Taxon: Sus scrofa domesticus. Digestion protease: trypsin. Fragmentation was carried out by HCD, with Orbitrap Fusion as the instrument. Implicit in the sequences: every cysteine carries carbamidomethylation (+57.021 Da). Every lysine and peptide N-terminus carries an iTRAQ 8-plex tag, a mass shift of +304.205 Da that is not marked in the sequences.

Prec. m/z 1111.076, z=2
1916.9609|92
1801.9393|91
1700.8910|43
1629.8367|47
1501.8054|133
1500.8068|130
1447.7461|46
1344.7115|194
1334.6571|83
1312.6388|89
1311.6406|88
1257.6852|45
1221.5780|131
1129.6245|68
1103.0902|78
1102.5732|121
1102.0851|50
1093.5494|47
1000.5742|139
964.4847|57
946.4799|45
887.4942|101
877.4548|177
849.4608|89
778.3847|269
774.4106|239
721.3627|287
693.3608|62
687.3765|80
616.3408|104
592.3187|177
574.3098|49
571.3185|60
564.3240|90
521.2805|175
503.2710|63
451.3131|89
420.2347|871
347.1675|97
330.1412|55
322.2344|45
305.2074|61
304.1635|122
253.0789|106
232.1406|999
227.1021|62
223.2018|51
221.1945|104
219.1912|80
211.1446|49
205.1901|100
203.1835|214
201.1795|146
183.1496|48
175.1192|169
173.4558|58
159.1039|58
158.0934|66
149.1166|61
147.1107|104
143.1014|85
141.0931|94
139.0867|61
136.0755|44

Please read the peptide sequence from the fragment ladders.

Taking the precursor at m/z 1111.076 with its charge of 2+, we get a neutral mass of 2220.137 Da.

y ladder (C-terminus first), start = water + proton (19.018):
y1 175.1192: +156.1014 = R
y2 232.1406: +57.0214 = G
y3 347.1675: +115.0269 = D
y? 616.3408: +269.1733 = a gap that could be L/I + R
y? 687.3765: +71.0357 = A
y? 774.4106: +87.0341 = S
y? 887.4942: +113.0836 = L/I
y? 1000.5742: +113.0800 = L/I
y? 1129.6245: +129.0503 = E
y? 1257.6852: +128.0607 = Q
y? 1344.7115: +87.0263 = S
y? 1500.8068: +156.0953 = a gap that could be R, or G + V
y? 1629.8367: +129.0299 = E
y? 1700.8910: +71.0543 = A
y? 1801.9393: +101.0483 = T
From the last y ion to the intact peptide (MH+): 419.21 = D with the terminal +304.21

b ladder from the N-terminus, baseline proton = 1.007:
b1 420.2347: +419.2274 = D with the terminal +304.21
b2 521.2805: +101.0458 = T
b3 592.3187: +71.0382 = A
b4 721.3627: +129.0440 = E
b5 778.3847: +57.0220 = G
b6 877.4548: +99.0701 = V
b7 964.4847: +87.0299 = S
b9 1221.5780: +257.0933 = a gap that could be C(+57.02) + P, or E + Q
b10 1334.6571: +113.0791 = L/I
b11 1447.7461: +113.0890 = L/I

Partial sequence: DTAEGVSQELLSA[269.1733 Da]DGR. L = Leu or Ile.

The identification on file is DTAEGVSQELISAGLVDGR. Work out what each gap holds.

269.1733: GLV, 269.174 by calculation
Calculated mass 2220.154 Da; observed 2220.137 Da.

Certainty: 0.99
Annotation:
175.1192: y1
232.1406: y2
347.1675: y3
616.3408: y6
687.3765: y7
774.4106: y8
887.4942: y9
1000.5742: y10
1129.6245: y11
1257.6852: y12
1344.7115: y13
1500.8068: y15
1629.8367: y16
1700.8910: y17
1801.9393: y18
420.2347: b1
521.2805: b2
592.3187: b3
721.3627: b4
778.3847: b5
877.4548: b6
964.4847: b7
1221.5780: b9
1334.6571: b10
1447.7461: b11
158.0934: y1-NH3
330.1412: y3-NH3
503.2710: b2-H2O
574.3098: b3-H2O
946.4799: b7-H2O
564.3240: a3
849.4608: a6
1102.0851: prec-H2O 2+
1102.5732: prec-NH3 2+
1501.8054: y15 isotope